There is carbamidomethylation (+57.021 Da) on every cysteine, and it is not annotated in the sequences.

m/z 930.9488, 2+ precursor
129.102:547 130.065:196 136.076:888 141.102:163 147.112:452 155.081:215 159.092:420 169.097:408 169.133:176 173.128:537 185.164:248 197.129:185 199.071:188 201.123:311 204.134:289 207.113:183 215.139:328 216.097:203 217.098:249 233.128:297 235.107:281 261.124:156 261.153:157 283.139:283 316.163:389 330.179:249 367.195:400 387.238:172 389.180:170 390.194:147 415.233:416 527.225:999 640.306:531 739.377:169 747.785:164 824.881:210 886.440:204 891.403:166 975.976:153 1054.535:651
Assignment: FSLEDNTPAFVICYGK (0.99)
Modified residues: only the fixed ones
Chemical formula: C85H125N19O26S
Calculated monoisotopic mass: 1859.8764 Da
Precursor error: +3.6 ppm
Explained intensity: 68%
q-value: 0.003
From protein: Uncharacterized protein (PF3D7_1459400, Q8IKN7)
Peak identities:
129.102 547 y1-H2O
130.065 196 unassigned
136.076 888 Imm-Y
141.102 163 internal-PA-CO
147.112 452 y1
155.081 215 unassigned
159.092 420 unassigned
169.097 408 internal-PA
169.133 176 unassigned
173.128 537 internal-SL-CO
185.164 248 unassigned
197.129 185 unassigned
199.071 188 unassigned
201.123 311 internal-SL
204.134 289 y2
207.113 183 a2
215.139 328 unassigned
216.097 203 internal-NT
217.098 249 b2-H2O
233.128 297 unassigned
235.107 281 b2
261.124 156 unassigned
261.153 157 unassigned
283.139 283 unassigned
316.163 389 internal-PAF
330.179 249 b3-H2O
367.195 400 y3
387.238 172 unassigned
389.180 170 unassigned
390.194 147 unassigned
415.233 416 internal-PAFV
527.225 999 y4
640.306 531 y5
739.377 169 y6
747.785 164 unassigned
824.881 210 unassigned
886.440 204 y7
891.403 166 unassigned
975.976 153 unassigned
1054.535 651 y9

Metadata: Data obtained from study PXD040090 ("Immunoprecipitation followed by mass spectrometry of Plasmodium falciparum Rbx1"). The origin of the sample is Plasmodium falciparum 3D7. Sample details: genotype: episomal PfRbx1-myc expression; treatment: Myc-Trap immunoprecipitation; extract: anti-Myc immunoprecipitate eluate. Digestion enzyme: trypsin. Data were collected with HCD fragmentation on Q Exactive HF.